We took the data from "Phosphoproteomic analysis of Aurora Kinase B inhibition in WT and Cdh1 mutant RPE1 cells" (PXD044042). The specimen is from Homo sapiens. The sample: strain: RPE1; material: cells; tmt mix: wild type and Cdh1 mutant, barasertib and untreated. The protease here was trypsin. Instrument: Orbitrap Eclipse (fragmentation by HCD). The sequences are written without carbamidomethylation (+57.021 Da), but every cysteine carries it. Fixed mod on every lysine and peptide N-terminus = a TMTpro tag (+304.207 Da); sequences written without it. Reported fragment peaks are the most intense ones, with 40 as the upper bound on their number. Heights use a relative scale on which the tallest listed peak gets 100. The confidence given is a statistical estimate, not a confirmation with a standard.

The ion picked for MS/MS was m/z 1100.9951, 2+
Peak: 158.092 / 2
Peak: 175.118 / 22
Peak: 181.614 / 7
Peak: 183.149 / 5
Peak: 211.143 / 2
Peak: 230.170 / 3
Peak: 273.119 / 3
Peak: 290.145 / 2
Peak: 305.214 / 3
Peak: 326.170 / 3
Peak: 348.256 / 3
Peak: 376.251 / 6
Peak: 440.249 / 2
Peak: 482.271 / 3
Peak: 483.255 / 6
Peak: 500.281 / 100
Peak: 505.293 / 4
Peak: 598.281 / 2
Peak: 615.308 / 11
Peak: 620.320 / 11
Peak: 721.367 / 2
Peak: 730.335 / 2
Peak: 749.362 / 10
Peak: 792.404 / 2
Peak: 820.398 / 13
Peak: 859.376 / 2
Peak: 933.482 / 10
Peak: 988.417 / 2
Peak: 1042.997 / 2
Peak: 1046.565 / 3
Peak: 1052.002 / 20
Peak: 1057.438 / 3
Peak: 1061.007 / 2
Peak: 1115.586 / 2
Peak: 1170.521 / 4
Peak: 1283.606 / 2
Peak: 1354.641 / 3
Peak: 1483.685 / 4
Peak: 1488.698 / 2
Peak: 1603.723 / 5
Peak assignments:
| m/z | ion |
|---|---|
| 175.118 | y1 |
| 290.145 | y2 |
| 500.281 | y4 |
| 615.308 | y5 |
| 730.335 | y6 |
| 859.376 | y7 |
| 988.417 | y8 |
| 376.251 | b1 |
| 505.293 | b2 |
| 620.320 | b3 |
| 749.362 | b4 |
| 820.398 | b5 |
| 933.482 | b6 |
| 1046.565 | b7 |
| 158.092 | y1-NH3 |
| 273.119 | y2-NH3 |
| 482.271 | y4-H2O |
| 483.255 | y4-NH3 |
| 598.281 | y5-NH3 |
| 1057.438 | y9-H3PO4 |
| 1170.521 | y10-H3PO4 |
| 1283.606 | y11-H3PO4 |
| 1354.641 | y12-H3PO4 |
| 1483.685 | y13-H3PO4 |
| 1115.586 | b8-H3PO4 |
| 1488.698 | b11-H3PO4 |
| 1603.723 | b12-H3PO4 |
| 348.256 | a1 |
| 721.367 | a4 |
| 792.404 | a5 |
| 1052.002 | precursor-H3PO4^2+ |
| 183.149 | int(PI-CO) |
| 211.143 | int(PI) |
| 326.170 | int(DPI) |
| 305.214 | tag ion |
Top candidate: AEDEALLS(+79.97)EEDDPIDR
How sure: secure
Formula: C82[13C]7H143N20[15N]2O40P
Monoisotopic mass: 2199.9745 Da
Matched intensity: 95%
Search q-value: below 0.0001
Precursor neutral mass: 2199.976 Da
Residues the ladder does not order: P13-I14